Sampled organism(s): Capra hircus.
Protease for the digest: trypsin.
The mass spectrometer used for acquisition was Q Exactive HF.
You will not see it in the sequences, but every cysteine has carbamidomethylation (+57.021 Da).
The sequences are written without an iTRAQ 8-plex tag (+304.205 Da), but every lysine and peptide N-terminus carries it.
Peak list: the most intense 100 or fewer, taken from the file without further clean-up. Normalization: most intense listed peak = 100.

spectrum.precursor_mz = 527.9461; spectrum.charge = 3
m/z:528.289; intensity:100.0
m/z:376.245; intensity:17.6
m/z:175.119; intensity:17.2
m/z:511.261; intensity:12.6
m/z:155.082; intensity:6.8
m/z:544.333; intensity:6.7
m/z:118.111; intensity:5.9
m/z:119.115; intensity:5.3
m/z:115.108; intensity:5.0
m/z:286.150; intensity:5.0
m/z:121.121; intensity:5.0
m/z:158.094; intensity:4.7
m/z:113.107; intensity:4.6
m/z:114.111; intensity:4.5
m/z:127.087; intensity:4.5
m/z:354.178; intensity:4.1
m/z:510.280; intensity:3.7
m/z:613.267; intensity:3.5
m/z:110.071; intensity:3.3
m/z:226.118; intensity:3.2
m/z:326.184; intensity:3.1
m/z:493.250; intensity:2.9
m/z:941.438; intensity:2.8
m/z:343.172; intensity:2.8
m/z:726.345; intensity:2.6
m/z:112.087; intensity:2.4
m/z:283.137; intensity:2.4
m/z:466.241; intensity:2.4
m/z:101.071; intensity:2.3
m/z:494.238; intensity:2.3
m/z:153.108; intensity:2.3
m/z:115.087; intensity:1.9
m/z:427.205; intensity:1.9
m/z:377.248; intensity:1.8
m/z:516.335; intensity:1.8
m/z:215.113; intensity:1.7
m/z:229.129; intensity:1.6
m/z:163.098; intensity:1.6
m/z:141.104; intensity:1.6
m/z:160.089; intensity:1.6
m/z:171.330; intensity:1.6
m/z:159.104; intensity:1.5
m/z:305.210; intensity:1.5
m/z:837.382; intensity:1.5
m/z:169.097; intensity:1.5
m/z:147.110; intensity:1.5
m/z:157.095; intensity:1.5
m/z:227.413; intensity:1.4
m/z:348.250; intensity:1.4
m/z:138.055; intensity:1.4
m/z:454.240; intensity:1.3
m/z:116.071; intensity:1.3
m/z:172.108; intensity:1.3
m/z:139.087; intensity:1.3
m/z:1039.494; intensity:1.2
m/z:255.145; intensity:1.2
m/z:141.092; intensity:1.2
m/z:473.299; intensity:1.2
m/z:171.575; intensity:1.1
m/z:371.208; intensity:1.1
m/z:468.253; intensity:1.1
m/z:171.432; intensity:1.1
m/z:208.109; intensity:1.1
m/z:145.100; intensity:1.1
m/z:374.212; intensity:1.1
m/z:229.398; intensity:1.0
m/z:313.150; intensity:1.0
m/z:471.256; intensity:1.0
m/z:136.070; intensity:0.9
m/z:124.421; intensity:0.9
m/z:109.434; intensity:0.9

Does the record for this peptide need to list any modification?
No modifications to list.

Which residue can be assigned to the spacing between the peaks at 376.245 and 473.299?
Taking the difference yields 97.054, in agreement with proline (P), residue mass 97.053.

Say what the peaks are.
ion	m/z
y1 +R	175.119
y3 +HD	427.205
y5 +GE	613.267
y6 +L	726.345
y8 +SQ	941.438
b1 +A	376.245
b2 +P	473.299
b3 +A	544.333
y1-NH3	158.094
y7-NH3	837.382
a1	348.250
a3	516.335
int PSQ	313.150
Imm-Q	101.071
Imm-H	110.071
Imm-R-NH3	112.087
whole tag	305.210
reporter ion	113.107
reporter ion	114.111
reporter ion	115.108
reporter ion	118.111
reporter ion	119.115
reporter ion	121.121
b1 isotope	377.248

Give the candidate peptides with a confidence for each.
APAPSQLGEHDR (confidence 99%)

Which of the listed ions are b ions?
b1, b2 and b3.

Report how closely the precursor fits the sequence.
Against the calculated m/z of 527.9477, the error is -3.1 ppm.

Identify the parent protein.
Zona occludens protein 1 (TJP1, A0A452EZ72), residues 1321 to 1332; number of other genes with the same peptide: 6.